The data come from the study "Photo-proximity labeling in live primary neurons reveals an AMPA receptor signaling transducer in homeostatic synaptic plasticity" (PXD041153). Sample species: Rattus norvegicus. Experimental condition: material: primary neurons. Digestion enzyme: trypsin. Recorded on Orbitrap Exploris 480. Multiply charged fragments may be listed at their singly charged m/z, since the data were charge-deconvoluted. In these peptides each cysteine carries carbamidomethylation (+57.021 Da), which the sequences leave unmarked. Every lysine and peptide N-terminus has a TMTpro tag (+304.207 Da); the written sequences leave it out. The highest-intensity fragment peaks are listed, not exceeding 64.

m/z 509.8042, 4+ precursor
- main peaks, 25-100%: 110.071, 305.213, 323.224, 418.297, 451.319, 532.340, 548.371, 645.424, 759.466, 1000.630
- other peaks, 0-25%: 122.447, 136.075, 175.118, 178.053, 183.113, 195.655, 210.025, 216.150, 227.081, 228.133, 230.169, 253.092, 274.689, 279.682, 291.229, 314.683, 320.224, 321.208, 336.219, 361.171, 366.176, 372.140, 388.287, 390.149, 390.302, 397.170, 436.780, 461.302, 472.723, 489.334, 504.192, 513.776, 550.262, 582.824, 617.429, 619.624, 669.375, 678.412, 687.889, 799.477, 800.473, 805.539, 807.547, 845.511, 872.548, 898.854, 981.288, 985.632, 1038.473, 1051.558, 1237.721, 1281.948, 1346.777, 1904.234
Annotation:
- 451.32: y1
- 548.37: y2
- 274.69: y2 2+
- 799.48: y4
- 1051.56: y6
- 582.82: y7 2+
- 418.30: b1
- 532.34: b2
- 645.42: b3
- 759.47: b4
- 872.55: b5
- 985.63: b6
- 1237.72: b8
- 687.89: b9 2+
- 390.30: a1
- 617.43: a3
- 228.13: internal-NL
- 253.09: internal-HD
- 366.18: internal-IHD
- 390.15: internal-HDH
- 504.19: internal-HDHN
- 110.07: imm(H)
- 305.21: whole tag
Proposed peptide: INLNLIHDHNPK (99%)
Modifications: only the fixed ones
Chemical formula: C79[13C]14H152N22[15N]4O24
Calculated mass: 2035.1824 Da
Mass error: +2.6 ppm
Bond coverage: 10 of 11
Precursor neutral mass: 2035.188 Da